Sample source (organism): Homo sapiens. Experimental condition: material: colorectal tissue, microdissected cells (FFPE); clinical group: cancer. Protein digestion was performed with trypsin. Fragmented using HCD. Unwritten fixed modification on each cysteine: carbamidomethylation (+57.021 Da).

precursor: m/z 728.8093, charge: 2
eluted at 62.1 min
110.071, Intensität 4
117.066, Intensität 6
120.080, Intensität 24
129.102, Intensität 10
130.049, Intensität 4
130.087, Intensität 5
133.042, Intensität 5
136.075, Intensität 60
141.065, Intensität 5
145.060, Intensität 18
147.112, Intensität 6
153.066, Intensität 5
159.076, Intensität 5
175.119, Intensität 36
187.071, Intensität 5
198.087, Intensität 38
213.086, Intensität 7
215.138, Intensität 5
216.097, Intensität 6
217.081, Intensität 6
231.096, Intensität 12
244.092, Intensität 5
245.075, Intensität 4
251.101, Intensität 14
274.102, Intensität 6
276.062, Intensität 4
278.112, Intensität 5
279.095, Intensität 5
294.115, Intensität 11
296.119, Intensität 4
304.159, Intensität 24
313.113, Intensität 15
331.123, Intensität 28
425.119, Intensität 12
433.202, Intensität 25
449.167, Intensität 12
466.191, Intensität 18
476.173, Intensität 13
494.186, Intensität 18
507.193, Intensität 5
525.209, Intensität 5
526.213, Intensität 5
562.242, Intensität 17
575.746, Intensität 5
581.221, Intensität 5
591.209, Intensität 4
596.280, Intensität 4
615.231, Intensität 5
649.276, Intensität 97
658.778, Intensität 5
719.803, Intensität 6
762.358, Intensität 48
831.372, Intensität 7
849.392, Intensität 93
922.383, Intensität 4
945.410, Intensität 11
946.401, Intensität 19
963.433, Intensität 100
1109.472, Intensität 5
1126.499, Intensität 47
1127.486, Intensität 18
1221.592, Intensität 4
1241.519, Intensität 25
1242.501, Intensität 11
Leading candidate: GSADYNSLSEEER
P(correct): 99%
Mods: none
Bonds covered: 11 of 12
Protein: Probable RNA polymerase II nuclear localization protein SLC7A6OS (SLC7A6OS, Q96CW6)
Neutral mass: 1455.604 Da
Residues the ladder does not order: G1-S2
Peak annotations:
ion	m/z
a2	117.066
imm(Y)	136.075
internal-SA-H2O	141.065
b2	145.060
internal-SA	159.076
y1	175.119
internal-AD	187.071
b3-H2O	198.087
b3	216.097
internal-SE	217.081
internal-DY-CO	251.101
internal-SAD	274.102
internal-YN	278.112
internal-DY	279.095
y2	304.159
b4-H2O	313.113
b4	331.123
y3	433.202
a5	466.191
b5-H2O	476.173
b5	494.186
y4	562.242
y5	649.276
p-H2O++	719.803
y6	762.358
y7-H2O	831.372
y7	849.392
y8-NH3	946.401
y8	963.433
y9-NH3	1109.472
y9	1126.499
y10	1241.519